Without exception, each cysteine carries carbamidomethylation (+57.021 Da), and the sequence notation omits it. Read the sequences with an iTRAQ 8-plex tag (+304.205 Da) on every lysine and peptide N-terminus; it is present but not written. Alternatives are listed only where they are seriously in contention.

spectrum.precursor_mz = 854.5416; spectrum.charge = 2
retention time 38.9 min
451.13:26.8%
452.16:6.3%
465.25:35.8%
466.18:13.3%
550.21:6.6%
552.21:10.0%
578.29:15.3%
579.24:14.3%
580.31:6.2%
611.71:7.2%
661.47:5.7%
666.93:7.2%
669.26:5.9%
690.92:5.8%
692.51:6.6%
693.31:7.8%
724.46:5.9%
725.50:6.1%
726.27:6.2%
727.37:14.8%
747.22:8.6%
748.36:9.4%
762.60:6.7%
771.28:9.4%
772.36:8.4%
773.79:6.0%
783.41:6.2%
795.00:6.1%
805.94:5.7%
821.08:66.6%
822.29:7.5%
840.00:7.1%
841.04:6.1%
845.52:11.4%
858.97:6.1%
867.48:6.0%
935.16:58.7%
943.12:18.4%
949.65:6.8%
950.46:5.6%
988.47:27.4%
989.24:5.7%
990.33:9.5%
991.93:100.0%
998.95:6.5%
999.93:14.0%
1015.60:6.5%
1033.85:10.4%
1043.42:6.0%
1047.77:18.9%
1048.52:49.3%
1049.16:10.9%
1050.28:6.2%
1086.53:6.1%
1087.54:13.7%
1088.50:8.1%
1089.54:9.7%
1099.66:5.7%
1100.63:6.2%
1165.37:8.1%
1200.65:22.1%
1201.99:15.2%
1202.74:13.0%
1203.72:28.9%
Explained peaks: [(451.13, "y1+"), (693.31, "y3+"), (935.16, "y5+"), (1048.52, "y6+"), (1015.60, "b6+"), (1100.63, "a7+"), (845.52, "parent-H2O++"), (452.16, "y1+ 13C")]
Best match: LELIELLEK (90%)
Mods: only the fixed ones | Elemental formula: C65[13C]14H138N16[15N]2O22 | Share of listed intensity explained: 19% | Backbone bonds with an ion: 4 of 8 | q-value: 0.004 | Protein match: Clathrin heavy chain (CHC1, P22137) | Residues: 1008-1016 | Protein's organism: Saccharomyces cerevisiae | Observed mass: 1707.069 Da | Order not shown by the fragments: L1-L3, E5-L6, L7-E8

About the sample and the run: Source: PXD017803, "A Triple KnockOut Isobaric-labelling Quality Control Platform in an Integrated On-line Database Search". Taxon: Saccharomyces cerevisiae. The enzyme used for digestion was trypsin. The fragments were produced by CID. MS2 resolution: low (0.5 m/z tolerance).